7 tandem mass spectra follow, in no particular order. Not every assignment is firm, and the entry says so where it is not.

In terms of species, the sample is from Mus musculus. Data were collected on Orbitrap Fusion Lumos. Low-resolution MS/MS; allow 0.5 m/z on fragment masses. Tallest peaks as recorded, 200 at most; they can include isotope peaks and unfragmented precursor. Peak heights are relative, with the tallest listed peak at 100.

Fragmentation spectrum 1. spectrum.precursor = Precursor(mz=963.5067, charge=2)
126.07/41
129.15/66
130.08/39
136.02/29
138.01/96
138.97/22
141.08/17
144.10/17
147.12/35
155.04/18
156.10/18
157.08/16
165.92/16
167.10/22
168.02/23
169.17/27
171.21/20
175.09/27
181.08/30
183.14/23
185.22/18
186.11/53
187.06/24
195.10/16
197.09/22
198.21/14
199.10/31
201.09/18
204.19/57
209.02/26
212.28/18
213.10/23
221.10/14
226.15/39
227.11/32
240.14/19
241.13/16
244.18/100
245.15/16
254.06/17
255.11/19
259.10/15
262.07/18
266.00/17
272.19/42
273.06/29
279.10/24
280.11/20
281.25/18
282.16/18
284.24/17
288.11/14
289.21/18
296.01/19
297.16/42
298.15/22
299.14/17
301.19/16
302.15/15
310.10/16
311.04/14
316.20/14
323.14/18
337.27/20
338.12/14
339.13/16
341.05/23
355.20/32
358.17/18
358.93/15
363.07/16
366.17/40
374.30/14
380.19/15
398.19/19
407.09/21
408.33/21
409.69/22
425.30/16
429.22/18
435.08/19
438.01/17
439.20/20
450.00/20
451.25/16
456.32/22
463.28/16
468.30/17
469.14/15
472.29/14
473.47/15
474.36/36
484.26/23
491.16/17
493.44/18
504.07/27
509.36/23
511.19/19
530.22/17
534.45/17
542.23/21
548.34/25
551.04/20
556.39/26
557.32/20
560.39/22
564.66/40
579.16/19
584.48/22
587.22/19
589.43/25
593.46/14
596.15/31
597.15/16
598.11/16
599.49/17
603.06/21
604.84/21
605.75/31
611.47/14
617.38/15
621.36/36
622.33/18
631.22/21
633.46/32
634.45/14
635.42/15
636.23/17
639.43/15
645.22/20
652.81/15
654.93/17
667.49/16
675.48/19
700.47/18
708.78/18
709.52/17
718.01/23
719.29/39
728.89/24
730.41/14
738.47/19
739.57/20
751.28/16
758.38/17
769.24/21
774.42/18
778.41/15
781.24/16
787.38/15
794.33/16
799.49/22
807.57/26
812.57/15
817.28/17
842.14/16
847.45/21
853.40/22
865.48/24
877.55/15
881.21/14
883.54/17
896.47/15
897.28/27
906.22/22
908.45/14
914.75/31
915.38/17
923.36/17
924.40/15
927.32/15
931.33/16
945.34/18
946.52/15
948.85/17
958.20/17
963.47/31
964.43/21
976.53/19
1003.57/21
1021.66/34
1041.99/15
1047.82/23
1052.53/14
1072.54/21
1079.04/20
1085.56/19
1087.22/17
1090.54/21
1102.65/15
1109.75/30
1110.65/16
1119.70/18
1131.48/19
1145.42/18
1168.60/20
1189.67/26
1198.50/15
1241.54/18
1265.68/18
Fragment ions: {"147.12": "y1", "244.18": "y2", "474.36": "y4", "700.47": "y6", "1021.66": "y9", "226.15": "b2", "297.16": "b3", "425.30": "b4", "639.43": "b6", "738.47": "b7", "129.15": "y1-18", "1189.67": "y11-98", "1072.54": "b10-17", "621.36": "b6-18 or b12-98^2+", "914.75": "p-98^2+"}
Call: KPAQTLVS(ph)PSHLLTEPK 0.85; alternatively KPAQT(ph)LVSPSHLLTEPK 0.10
Localization is not certain.

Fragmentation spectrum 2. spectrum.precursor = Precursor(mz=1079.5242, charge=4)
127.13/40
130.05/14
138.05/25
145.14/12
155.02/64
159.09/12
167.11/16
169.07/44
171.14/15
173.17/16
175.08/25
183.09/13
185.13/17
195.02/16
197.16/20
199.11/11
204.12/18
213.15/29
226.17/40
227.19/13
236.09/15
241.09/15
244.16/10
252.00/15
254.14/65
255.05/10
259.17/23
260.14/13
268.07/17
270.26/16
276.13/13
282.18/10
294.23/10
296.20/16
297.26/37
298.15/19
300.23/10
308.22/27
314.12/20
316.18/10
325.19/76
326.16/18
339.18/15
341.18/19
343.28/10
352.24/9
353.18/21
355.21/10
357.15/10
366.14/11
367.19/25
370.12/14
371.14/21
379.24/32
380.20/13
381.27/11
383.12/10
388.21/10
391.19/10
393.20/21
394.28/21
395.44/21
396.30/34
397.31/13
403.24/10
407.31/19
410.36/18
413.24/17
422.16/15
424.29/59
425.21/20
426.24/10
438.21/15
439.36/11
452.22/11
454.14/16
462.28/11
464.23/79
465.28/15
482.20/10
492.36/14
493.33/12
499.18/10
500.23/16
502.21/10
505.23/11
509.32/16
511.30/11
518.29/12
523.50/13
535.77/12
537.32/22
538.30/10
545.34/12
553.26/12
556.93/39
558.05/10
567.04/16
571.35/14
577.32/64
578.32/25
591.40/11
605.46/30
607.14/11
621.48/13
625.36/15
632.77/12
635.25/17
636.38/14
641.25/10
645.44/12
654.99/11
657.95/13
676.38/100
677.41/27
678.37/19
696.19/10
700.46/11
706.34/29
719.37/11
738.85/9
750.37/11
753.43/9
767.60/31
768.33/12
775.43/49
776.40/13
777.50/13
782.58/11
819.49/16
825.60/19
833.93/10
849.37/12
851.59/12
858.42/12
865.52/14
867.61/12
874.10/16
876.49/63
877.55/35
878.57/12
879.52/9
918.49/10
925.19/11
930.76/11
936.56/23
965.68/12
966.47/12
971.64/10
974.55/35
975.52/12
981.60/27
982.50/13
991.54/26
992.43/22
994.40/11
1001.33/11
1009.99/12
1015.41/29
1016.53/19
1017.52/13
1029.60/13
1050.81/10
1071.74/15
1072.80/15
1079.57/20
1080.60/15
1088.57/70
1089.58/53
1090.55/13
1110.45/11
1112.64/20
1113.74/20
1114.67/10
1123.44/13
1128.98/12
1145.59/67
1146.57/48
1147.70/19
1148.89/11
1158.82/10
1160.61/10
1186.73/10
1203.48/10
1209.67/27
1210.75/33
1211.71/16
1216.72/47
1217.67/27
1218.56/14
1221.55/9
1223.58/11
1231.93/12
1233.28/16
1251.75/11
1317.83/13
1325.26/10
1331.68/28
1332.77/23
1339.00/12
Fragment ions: none
Call: no peptide assigned

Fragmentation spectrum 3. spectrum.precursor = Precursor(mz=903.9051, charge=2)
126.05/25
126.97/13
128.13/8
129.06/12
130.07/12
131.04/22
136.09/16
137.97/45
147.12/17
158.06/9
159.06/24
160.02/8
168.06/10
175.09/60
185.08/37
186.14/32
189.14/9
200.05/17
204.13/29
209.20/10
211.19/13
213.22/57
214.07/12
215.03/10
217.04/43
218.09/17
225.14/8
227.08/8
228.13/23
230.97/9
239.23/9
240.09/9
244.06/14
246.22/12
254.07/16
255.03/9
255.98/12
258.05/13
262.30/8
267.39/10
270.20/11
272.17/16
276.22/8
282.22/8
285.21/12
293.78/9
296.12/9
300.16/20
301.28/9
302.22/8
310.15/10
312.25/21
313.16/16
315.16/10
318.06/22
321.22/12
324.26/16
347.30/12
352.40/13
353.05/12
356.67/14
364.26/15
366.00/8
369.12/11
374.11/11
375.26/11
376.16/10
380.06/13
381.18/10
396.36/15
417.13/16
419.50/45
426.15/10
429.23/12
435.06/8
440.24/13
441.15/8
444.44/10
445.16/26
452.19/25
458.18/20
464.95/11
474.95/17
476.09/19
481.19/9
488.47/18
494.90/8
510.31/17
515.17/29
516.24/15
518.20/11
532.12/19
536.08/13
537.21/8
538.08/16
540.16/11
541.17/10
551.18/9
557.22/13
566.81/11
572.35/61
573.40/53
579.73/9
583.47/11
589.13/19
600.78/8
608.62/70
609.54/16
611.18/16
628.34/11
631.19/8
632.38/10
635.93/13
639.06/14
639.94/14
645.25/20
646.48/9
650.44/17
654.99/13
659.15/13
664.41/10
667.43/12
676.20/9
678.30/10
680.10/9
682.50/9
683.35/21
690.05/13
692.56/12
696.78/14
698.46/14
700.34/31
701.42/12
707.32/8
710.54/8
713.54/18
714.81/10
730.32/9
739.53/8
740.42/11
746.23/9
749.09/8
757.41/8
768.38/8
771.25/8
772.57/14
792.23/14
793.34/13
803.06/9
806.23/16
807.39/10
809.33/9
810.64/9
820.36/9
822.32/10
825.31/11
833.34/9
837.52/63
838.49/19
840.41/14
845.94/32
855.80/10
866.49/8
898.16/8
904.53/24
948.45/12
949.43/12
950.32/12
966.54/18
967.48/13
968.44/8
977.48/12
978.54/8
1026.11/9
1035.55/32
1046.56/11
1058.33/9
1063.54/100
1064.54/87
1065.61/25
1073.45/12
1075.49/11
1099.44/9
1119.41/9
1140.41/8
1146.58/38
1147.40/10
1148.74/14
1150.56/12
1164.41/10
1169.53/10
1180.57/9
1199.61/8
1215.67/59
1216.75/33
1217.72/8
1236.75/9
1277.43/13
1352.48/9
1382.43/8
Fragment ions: {"175.09": "y1", "572.35": "y6", "700.34": "y7", "837.52": "y8", "419.50": "y8^2+", "966.54": "y9", "1063.54": "y10", "159.06": "b2", "476.09": "b5", "158.06": "y1-17", "270.20": "y2-18", "440.24": "y4-18", "683.35": "y7-17", "1146.58": "y11-98", "131.04": "a2", "458.18": "b5-18 or y4", "701.42": "y7 13C", "838.49": "y8 13C", "967.48": "y9 13C", "1147.40": "y11-98 13C"}
Call: SASETST(ph)PEHQGGGLLR 0.80; alternatively SASETS(ph)TPEHQGGGLLR 0.10; alternatively SASET(ph)STPEHQGGGLLR 0.05
Localization is not certain.

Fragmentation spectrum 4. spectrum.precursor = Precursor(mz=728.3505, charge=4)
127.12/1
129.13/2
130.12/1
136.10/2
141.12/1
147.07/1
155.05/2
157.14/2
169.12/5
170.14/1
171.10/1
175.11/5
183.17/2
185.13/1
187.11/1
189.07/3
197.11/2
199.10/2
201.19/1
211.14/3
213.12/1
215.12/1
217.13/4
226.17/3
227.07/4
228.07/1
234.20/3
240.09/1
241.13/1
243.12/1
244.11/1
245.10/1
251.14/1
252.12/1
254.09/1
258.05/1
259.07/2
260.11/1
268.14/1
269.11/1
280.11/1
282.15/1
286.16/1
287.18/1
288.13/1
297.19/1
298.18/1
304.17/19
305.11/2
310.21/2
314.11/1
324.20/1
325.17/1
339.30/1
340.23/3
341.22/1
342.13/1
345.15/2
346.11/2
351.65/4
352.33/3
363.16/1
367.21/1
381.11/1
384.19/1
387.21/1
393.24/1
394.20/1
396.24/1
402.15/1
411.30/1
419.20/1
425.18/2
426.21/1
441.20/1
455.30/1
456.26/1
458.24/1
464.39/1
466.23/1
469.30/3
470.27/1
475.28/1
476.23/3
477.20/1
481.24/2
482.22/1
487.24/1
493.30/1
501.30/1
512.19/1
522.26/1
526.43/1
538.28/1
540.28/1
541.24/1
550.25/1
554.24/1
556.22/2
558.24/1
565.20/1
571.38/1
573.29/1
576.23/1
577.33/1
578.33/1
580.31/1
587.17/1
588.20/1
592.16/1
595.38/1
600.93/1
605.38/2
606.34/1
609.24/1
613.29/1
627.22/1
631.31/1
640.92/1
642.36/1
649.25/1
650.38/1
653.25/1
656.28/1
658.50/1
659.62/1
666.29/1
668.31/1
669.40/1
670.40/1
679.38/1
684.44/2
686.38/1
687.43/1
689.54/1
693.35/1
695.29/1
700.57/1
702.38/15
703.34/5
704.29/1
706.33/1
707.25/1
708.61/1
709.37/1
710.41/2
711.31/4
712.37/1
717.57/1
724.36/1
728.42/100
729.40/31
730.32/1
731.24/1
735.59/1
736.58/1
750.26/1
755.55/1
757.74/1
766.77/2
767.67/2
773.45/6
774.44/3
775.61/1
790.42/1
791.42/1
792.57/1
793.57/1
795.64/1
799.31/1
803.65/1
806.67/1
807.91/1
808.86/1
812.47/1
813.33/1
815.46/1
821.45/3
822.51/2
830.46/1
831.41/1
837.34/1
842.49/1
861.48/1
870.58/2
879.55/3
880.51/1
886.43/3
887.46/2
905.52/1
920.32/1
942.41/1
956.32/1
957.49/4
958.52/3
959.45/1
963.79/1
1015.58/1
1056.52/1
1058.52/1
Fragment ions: {"234.20": "y2", "476.23": "y4", "605.38": "y5", "702.38": "y6", "773.45": "y7", "886.43": "y8", "957.49": "y9", "217.13": "b2", "346.11": "b3", "475.28": "b4", "576.23": "b5", "129.13": "y1-18", "199.10": "b2-18", "189.07": "a2", "477.20": "y4 13C", "703.34": "y6 13C", "774.44": "y7 13C"}
Call: SEEETS(ph)PLVTHQNPAGPVAIAPELESK 0.90

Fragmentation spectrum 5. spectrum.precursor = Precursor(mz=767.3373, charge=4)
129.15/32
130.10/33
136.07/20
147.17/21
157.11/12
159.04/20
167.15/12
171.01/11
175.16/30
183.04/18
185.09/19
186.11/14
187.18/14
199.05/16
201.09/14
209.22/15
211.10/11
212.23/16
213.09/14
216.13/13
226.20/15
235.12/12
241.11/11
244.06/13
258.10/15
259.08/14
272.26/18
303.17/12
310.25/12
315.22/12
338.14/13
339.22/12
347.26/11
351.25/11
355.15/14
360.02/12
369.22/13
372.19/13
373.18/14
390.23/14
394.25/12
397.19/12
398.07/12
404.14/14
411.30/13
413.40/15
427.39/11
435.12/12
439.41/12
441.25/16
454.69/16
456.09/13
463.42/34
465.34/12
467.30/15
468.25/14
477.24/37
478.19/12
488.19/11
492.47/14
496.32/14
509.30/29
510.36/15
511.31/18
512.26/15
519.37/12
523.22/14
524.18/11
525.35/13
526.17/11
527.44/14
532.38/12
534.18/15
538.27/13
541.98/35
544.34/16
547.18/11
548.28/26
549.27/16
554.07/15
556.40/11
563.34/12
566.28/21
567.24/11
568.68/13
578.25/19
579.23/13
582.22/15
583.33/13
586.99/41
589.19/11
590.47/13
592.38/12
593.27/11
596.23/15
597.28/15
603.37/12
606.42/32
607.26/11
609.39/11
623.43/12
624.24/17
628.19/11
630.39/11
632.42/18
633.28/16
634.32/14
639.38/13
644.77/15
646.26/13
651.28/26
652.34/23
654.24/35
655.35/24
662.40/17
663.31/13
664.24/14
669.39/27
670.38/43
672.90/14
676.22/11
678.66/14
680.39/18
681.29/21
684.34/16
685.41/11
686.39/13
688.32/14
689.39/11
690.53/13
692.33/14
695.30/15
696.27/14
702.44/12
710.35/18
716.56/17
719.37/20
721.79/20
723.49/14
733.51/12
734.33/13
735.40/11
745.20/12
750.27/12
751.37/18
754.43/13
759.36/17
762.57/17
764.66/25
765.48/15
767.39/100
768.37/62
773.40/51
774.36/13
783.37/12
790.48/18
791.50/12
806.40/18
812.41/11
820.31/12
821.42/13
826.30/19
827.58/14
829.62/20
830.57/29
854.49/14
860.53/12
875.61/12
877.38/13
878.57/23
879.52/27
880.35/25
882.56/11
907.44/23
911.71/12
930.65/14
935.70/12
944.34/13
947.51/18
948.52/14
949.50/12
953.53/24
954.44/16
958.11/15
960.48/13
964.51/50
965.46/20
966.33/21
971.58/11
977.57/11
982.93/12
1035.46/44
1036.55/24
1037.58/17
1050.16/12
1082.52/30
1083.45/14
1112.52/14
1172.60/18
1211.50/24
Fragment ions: {"175.16": "y1", "390.23": "y4", "477.24": "y5", "548.28": "y6", "662.40": "y7", "790.48": "y8", "877.38": "y9", "964.51": "y10", "1035.46": "y11", "1172.60": "y12", "716.56": "y15^2+", "773.40": "y16^2+", "879.52": "y18^2+", "157.11": "b2", "315.22": "b4", "566.28": "b6", "680.39": "b8", "372.19": "y4-18", "373.18": "y4-17", "806.40": "b10-98", "129.15": "a2", "586.99": "y12^2+ or y18^3+", "478.19": "y5 13C", "965.46": "y10 13C", "1036.55": "y11 13C"}
Call: VGGTNHGGGS(ph)FEEVLNSTAHASSQNASAGSR 0.95; alternatively VGGT(ph)NHGGGSFEEVLNSTAHASSQNASAGSR 0.05
Localization is not certain.

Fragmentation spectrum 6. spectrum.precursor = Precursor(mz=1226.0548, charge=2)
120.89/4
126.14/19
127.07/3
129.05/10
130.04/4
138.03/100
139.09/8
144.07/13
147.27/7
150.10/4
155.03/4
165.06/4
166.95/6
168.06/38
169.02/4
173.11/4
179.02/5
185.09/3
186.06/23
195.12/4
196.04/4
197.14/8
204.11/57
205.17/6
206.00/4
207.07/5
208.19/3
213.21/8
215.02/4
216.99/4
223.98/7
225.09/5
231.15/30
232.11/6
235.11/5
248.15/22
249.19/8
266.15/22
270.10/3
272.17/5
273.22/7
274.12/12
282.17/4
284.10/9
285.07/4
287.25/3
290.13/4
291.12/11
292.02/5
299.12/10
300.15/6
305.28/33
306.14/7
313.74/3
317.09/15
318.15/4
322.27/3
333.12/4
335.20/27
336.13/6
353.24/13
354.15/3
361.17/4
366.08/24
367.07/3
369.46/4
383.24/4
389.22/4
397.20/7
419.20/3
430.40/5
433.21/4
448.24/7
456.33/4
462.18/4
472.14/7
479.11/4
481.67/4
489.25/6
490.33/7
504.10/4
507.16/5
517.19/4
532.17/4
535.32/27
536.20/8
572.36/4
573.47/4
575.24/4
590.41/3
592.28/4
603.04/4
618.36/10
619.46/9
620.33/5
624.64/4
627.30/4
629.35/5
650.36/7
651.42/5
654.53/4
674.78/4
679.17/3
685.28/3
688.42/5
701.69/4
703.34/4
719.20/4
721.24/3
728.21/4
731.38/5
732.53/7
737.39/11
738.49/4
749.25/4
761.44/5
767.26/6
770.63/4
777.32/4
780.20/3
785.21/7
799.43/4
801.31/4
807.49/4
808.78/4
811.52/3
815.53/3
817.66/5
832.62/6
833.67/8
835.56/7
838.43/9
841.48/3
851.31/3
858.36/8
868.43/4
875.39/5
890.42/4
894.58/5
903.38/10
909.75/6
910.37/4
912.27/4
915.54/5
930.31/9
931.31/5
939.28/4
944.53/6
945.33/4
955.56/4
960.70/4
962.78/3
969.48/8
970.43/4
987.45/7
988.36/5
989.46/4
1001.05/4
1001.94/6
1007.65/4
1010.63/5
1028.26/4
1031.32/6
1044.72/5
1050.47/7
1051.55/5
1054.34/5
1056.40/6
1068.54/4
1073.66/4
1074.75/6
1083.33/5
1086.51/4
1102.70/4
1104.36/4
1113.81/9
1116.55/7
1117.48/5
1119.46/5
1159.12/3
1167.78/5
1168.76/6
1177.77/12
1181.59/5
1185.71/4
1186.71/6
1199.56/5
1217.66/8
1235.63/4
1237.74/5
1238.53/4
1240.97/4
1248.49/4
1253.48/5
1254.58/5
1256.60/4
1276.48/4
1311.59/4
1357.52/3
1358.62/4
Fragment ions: {"361.17": "y3", "448.24": "y4", "535.32": "y5", "650.36": "y6", "737.39": "y7", "838.43": "y8", "1116.55": "y10", "266.15": "b2", "433.21": "b3", "930.31": "b8", "987.45": "b9", "129.05": "y1-18", "231.15": "y2-17", "335.20": "b3-98", "489.25": "b5-98", "618.36": "b6-98", "731.38": "b7-98", "1237.74": "b13-98", "248.15": "y2 or b2-18", "536.20": "y5 13C", "738.49": "y7 13C", "931.31": "b8 13C", "988.36": "b9 13C", "1117.48": "y10 13C"}
Call: KHS(ph)PGEITGPGGHFMTSDSSLTK 0.60; alternatively KHSPGEIT(ph)GPGGHFMTSDSSLTK 0.40
Localization is not certain.

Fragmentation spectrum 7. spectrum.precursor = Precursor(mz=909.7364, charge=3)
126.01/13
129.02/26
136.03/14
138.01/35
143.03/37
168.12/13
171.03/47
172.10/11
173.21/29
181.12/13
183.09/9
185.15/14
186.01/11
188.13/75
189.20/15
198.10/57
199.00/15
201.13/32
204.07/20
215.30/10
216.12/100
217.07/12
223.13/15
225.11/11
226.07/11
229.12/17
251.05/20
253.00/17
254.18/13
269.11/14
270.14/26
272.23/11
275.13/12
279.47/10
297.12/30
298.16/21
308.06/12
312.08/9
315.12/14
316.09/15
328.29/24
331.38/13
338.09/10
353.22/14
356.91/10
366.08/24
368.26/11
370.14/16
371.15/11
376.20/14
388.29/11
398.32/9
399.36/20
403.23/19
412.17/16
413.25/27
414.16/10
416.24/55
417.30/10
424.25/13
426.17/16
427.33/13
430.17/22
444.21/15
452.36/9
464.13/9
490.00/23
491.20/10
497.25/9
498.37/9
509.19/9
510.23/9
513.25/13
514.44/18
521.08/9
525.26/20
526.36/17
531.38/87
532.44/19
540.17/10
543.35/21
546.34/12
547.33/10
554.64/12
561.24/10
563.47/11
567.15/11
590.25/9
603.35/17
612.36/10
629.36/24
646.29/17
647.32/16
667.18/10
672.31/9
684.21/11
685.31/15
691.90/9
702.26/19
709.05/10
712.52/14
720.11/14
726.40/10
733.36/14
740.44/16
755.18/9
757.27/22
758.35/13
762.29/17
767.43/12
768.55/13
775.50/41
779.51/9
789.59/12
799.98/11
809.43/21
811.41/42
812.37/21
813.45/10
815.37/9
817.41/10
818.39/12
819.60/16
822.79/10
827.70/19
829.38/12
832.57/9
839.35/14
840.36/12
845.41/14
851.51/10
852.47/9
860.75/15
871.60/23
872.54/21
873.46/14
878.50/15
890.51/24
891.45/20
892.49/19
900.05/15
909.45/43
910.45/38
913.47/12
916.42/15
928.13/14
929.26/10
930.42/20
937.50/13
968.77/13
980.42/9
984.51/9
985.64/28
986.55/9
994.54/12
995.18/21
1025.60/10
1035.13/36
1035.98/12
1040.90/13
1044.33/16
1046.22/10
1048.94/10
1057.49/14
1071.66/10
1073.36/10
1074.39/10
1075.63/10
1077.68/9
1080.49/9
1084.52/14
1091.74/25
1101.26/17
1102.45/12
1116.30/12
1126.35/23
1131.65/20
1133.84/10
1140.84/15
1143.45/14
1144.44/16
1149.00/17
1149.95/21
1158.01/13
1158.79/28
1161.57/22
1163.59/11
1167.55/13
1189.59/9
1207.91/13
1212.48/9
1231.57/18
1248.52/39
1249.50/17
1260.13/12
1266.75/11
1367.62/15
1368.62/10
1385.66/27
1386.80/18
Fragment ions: {"416.24": "y3", "531.38": "y4", "646.29": "y5", "775.50": "y6", "890.51": "y7", "827.70": "y14^2+", "216.12": "b2", "315.12": "b3", "430.17": "b4", "543.35": "b5", "198.10": "b2-18", "297.12": "b3-18", "188.13": "a2", "417.30": "y3 13C", "532.44": "y4 13C"}
Call: NTVDLVNT(ph)HHLHSSSDDEDDRLK 0.55; alternatively NTVDLVNTHHLHSSS(ph)DDEDDRLK 0.20; alternatively NTVDLVNTHHLHSS(ph)SDDEDDRLK 0.15; alternatively NTVDLVNTHHLHS(ph)SSDDEDDRLK 0.05
Localization is not certain.